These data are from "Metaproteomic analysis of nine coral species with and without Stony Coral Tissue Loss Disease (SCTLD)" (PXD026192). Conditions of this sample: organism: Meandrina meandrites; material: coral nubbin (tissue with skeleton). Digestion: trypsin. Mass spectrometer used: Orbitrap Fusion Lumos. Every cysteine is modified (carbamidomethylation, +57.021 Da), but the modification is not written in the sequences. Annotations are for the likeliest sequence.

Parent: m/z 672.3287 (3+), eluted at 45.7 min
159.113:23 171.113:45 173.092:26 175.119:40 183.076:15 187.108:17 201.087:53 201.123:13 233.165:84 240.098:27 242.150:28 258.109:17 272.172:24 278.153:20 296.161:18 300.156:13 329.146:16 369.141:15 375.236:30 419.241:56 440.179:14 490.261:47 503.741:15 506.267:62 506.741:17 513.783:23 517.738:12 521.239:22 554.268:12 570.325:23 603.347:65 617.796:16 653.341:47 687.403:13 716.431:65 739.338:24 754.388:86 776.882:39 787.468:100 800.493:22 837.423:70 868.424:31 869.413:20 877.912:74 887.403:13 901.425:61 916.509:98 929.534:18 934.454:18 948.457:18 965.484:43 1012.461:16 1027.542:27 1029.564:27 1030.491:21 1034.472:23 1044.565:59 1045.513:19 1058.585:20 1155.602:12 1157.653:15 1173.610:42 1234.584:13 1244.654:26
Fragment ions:
278.153	y(2)
521.239	y(4)
868.424	y(7)
776.882	y(12)²⁺
877.912	y(14)²⁺
934.454	y(15)²⁺
1034.472	b(8)
517.738	b(8)²⁺
1234.584	b(10)
617.796	b(10)²⁺
869.413	b(14)²⁺
233.165	a(2)
Peptide: FISDYRDHISFINEMK
Confidence: 99%
Modifications: none; Precursor error: +1.2 ppm; Intensity explained: 18%; Cleavages seen: 8 of 15; Order not fixed by the main ion series: S3-D4, Y5-H8, F11-I12, N13-E14, M15-K16